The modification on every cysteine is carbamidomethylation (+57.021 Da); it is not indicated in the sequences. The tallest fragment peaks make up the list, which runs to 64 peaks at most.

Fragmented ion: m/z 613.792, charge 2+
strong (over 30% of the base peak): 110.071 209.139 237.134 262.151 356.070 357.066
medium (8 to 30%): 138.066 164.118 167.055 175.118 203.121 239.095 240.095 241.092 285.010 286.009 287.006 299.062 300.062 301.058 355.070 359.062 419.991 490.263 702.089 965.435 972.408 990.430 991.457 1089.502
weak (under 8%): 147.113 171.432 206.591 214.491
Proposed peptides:
1. HVEQQDIDSR, probability 99%
Molecular formula: C49H79N17O20
Theoretical neutral mass: 1225.5687 Da
Share of listed intensity explained: 46%
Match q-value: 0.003
Measured neutral mass: 1225.569 Da
Residues the ladder does not order: E3-D6, I7-D8
Ion assignments: 110.071 imm. H, 175.118 y1, 209.139 a2, 237.134 b2, 262.151 y2, 490.263 y4, 965.435 b8, 990.430 y8, 1089.502 y9

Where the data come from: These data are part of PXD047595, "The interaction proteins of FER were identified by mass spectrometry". The sample was prepared from Arabidopsis thaliana. Experimental condition: genotype: FER-GFP transgenic; treatment: FER-GFP pull-down. The digestion used trypsin. Instrument used: Q Exactive Plus. Fragmentation used: HCD.